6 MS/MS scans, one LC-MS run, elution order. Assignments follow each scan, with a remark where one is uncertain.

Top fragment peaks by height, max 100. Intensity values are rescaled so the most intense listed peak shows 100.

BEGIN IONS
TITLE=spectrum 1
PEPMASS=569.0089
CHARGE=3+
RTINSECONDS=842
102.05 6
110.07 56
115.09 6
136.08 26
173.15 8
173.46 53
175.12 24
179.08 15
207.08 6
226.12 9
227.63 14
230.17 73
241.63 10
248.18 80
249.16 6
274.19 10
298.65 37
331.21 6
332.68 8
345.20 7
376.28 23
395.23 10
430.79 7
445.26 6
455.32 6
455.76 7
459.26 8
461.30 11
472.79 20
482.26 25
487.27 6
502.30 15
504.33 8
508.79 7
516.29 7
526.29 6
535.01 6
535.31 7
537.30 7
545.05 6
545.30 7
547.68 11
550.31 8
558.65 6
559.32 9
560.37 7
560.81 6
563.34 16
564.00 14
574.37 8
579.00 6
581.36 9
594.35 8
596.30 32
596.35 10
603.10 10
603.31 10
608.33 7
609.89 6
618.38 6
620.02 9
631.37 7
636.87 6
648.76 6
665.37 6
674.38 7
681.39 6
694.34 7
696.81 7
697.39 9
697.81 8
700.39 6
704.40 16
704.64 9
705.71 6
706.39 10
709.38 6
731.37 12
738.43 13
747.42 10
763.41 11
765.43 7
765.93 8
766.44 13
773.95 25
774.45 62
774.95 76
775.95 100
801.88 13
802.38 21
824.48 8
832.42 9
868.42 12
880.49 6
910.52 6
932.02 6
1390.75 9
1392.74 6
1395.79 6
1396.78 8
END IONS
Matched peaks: 102.05 E immonium; 230.17 tag ion; 331.21 a1; 376.28 y1; 504.33 y2; 563.34 prec-NH3+++; 618.38 y3; 665.37 b7++; 747.42 y4
Suggested sequence: [TMT6plex]-EEIK[TMT6plex]ENQK[TMT6plex]
Posterior probability: 0.45

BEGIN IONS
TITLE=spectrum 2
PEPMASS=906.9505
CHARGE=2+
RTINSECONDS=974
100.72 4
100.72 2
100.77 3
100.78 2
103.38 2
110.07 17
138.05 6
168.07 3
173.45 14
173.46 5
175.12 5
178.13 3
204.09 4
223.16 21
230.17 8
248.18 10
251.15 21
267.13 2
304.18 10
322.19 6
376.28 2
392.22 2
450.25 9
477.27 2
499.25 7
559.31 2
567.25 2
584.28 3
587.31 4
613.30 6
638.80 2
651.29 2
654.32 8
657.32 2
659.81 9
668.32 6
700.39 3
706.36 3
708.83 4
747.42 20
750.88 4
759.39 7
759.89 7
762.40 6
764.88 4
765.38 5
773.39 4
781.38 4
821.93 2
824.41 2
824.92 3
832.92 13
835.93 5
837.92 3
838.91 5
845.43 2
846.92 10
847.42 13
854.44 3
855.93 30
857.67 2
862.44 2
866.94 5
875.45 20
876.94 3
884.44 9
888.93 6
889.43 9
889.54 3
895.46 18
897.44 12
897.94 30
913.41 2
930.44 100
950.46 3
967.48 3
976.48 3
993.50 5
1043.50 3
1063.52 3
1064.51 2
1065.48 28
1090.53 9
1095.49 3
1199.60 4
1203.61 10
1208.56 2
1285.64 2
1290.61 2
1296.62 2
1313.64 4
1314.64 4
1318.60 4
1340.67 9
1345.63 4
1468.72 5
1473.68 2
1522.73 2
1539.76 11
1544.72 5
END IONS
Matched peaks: none made
Suggested sequence: none found

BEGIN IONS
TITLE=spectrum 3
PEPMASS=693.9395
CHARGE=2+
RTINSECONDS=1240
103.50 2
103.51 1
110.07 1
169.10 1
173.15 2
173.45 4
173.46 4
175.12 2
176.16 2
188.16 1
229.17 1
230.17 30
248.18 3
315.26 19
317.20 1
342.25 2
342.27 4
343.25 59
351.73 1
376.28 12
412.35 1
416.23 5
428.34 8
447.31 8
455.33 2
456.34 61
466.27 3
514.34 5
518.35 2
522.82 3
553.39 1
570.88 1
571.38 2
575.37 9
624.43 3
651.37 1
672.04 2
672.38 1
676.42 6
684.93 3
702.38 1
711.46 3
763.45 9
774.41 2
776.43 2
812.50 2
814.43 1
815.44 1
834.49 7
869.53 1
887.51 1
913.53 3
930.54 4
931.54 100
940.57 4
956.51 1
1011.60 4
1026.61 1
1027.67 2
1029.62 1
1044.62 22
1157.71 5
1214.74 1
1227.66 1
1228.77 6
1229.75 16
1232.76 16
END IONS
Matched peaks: none made
Suggested sequence: no reliable match

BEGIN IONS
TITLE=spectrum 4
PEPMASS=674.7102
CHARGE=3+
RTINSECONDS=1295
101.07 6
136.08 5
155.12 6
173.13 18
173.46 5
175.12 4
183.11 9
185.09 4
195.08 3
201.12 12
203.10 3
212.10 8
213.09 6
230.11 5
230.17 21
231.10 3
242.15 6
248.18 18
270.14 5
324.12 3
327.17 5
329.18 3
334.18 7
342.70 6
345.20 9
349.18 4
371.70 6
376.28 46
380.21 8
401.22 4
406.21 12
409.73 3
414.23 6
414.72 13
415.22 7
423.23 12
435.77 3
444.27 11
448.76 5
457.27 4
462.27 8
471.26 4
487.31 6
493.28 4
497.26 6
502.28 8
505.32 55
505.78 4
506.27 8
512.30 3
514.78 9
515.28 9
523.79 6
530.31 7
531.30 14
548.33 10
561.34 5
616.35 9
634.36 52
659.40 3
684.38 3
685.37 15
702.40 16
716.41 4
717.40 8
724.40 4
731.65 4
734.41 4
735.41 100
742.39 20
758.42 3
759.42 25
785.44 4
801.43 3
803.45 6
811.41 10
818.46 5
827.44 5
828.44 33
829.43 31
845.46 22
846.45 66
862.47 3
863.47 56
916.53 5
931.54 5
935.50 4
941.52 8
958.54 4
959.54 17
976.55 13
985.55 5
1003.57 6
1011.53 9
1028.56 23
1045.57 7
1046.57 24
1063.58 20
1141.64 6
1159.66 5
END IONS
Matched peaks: none made
Suggested sequence: not identified

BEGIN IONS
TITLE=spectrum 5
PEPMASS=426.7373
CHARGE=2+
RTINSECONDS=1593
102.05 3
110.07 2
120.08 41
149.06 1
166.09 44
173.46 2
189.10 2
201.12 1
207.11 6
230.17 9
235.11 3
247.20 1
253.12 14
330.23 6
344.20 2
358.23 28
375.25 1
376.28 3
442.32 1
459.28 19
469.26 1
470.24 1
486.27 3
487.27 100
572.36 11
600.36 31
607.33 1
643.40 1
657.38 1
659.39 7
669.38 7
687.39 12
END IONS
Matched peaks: none made
Suggested sequence: no confident match

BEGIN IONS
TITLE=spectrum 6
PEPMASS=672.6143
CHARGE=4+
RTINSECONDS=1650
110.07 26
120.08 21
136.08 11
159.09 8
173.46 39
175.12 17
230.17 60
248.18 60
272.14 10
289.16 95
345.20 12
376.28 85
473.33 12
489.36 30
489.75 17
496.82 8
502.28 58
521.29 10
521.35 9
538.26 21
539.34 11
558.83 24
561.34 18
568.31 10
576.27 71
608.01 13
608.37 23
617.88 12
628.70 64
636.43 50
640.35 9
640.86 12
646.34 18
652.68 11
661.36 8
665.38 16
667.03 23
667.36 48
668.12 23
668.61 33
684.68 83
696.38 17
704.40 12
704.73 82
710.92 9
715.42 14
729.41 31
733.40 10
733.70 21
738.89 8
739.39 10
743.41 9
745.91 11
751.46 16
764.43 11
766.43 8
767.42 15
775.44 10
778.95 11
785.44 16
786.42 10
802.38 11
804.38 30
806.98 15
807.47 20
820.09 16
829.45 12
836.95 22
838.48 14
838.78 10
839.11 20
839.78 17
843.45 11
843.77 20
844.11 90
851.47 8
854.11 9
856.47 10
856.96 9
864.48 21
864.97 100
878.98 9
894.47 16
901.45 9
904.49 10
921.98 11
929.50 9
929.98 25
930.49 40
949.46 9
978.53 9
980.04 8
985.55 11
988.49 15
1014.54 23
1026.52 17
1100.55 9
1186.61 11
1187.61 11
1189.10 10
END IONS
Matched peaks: 120.08 F immonium; 230.17 tag ion; 376.28 y1; 489.36 y2; 538.26 b7++; 568.31 b11+++; 576.27 b3; 628.70 y12+++; 636.43 y3; 646.34 b13+++; 667.03 y13+++; 667.36 y13+++ M+1; 668.12 prec-H2O++++; 684.68 b14+++; 704.73 y14+++; 733.70 b15+++; 751.46 y4; 786.42 b10-NH3++; 804.38 b5; 806.98 y10++; 807.47 y10++ M+1; 838.48 y5; 985.55 y6; 1026.52 b14++
Suggested sequence: [TMT6plex]-C[Carbamidomethyl]ADIDRDGK[TMT6plex]VNFSDFIK[TMT6plex]
Posterior probability: 0.90
Mods: a TMT 6/10/11-plex tag on the N-terminus, carbamidomethylation on C1, a TMT 6/10/11-plex tag on K9 and a TMT 6/10/11-plex tag on K17
Chemical formula: C110[13C]12H194N27[15N]3O35S
Protein: EF-hand calcium-binding domain-containing protein 3 (EFCAB3, Q8N7B9)

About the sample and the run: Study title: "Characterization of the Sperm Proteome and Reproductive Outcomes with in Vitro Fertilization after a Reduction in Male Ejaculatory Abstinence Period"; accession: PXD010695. Organism of origin: Homo sapiens. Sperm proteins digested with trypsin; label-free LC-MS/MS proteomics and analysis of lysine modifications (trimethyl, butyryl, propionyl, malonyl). Sample conditions: material: sperm from semen; clinical group: normal. The protease used was trypsin. Instrument: Orbitrap Fusion, HCD.